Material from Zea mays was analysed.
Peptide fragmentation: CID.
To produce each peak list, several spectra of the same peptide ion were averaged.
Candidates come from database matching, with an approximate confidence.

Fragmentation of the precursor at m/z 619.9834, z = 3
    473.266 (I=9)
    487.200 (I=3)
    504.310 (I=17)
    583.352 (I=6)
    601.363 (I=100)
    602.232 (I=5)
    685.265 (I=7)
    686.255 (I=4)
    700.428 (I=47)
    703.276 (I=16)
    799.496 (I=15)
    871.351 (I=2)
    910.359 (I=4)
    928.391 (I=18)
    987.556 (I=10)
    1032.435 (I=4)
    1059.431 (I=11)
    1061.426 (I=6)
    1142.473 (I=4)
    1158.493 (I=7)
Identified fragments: 487.200 = b3, 504.310 = y4, 601.363 = y5, 602.232 = b4, 685.265 = b5-H2O, 686.255 = b5-NH3, 700.428 = y6, 703.276 = b5, 799.496 = y7, 871.351 = b7, 910.359 = b8-H2O, 928.391 = b8, 987.556 = y9, 1059.431 = b9, 1158.493 = b10
Suggested sequence: WNWDTPAGMVVPPLFK (confidence 0.99)
Elemental formula: C90H128N20O21S; Matched intensity: 90%; Backbone bonds with an ion: 9 of 15